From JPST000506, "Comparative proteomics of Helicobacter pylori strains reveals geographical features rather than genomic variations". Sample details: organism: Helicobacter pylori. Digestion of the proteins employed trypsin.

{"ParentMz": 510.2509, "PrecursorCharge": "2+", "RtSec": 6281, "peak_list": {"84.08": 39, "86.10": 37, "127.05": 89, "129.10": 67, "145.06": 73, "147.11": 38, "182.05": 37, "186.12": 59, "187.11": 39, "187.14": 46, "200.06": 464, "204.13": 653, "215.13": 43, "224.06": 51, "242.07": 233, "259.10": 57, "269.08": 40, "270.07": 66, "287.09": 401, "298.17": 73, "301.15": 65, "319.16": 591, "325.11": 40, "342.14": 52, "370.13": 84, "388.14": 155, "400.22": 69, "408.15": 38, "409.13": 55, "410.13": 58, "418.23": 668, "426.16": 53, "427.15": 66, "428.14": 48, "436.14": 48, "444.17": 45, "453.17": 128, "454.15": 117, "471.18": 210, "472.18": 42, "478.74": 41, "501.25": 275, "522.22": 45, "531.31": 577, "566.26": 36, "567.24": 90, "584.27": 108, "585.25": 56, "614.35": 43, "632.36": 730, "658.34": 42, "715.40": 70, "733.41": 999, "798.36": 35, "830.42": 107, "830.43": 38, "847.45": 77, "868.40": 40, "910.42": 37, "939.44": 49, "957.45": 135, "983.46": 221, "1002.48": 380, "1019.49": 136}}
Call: (cam)-DNTTIVDGK (confidence 75%) / D(cam)NTTIVDGK (confidence 15%)
The peaks do not settle the modification site.
Protein match: Chaperonin GroEL (groEL, P42383); Species: Helicobacter pylori; Observed mass: 1018.487 Da
Fragment ions for the leading candidate: 733.41 y7 | 632.36 y6 | 418.23 y4 | 204.13 y2 | 319.16 y3 | 531.31 y5 | 287.09 b2 | 501.25 parent-H2O^2 | 471.18 b4-H2O | 388.14 b3 | 1019.49 parent | 584.27 b5-H2O | 830.42 y8-NH3 | 370.13 b3-H2O | 847.45 y8 | 145.06 a1 | 715.40 y7-H2O | 400.22 y4-H2O | 270.07 b2-NH3 | 301.15 y3-H2O | 259.10 a2 | 585.25 b5-NH3 | 614.35 y6-H2O | 269.08 b2-H2O | 187.11 y2-NH3 | 84.08 immonium K-NH3 | 86.10 immonium L/I | 798.36 b7-H2O